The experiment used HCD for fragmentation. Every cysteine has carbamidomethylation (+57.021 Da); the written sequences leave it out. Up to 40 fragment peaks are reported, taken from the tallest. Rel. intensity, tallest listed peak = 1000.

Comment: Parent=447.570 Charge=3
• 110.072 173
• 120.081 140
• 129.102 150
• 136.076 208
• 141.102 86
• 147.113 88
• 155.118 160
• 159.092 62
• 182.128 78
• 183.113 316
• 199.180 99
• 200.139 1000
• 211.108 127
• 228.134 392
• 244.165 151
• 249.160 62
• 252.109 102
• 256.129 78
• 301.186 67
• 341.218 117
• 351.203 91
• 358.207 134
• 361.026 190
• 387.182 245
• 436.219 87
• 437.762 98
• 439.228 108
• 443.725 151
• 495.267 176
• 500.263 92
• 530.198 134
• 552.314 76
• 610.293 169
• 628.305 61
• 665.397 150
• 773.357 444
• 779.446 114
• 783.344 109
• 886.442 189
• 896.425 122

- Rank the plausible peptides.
  NLNLIYDHNPK - secure

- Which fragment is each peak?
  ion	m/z
a2+	200.139
y6+	773.357
b2+	228.134
y6++	387.182
immonium Y	136.076
y7+	886.442
y4+	495.267
immonium H	110.072
y5+	610.293
y7++	443.725
y2+	244.165
y1-H2O+	129.102
internal-YDHN	530.198
y3+	358.207
b2-NH3+	211.108
internal-LNL	341.218
internal-HN	252.109
y8++	500.263
y1+	147.113

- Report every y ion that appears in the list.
  y1, y2, y3, y4, y5, y6, y7 and y8.

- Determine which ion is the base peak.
  That's a2+ at m/z 200.139, in other words the first 2 residues (NL), charge 1+, minus CO.